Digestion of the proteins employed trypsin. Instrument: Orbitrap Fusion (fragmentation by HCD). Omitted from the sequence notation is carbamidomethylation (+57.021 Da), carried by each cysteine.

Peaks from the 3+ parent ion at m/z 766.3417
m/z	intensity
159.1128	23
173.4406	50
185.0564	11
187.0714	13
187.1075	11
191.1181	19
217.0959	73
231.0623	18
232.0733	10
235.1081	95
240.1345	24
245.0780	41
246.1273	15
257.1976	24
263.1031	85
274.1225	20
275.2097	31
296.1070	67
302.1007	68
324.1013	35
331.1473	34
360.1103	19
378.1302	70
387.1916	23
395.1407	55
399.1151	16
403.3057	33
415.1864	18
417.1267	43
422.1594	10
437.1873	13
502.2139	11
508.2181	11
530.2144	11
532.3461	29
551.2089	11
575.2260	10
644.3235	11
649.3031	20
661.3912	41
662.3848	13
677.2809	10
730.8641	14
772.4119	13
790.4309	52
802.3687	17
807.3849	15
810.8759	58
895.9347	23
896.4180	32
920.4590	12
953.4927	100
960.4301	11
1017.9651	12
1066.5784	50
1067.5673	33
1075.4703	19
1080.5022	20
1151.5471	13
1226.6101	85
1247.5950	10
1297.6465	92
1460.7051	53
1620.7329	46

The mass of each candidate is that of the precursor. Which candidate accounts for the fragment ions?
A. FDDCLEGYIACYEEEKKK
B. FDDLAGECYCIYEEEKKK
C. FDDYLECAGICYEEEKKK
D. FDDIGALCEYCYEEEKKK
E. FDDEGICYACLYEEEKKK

Answer: E, FDDEGICYACLYEEEKKK. The number of matched b and y ions is 14 for A, 13 for B, 12 for C, 11 for D and 19 for E.

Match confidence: very strong, 99%
Peak identities: 187.07 int. EG, 231.06 int. DD, 232.07 int. AC, 235.11 a2, 245.08 int. DE, 246.13 int. IC-CO, 257.20 y2-H2O, 263.10 b2, 274.12 int. IC, 275.21 y2, 296.11 int. CY-CO, 302.10 int. DEG, 324.10 int. CY, 378.13 b3, 395.14 int. CYA, 403.31 y3, 415.19 int. DEGI, 417.13 int. DDEG, 422.16 int. YEE, 437.19 int. ICY, 532.35 y4, 661.39 y5, 677.28 b6, 730.86 y11++, 772.41 y6-H2O, 790.43 y6, 802.37 y12-NH3++, 810.88 y12++, 895.93 y14++, 953.49 y7, 1017.97 y16++, 1066.58 y8, 1075.47 y17++, 1226.61 y9, 1297.65 y10, 1460.71 y11, 1620.73 y12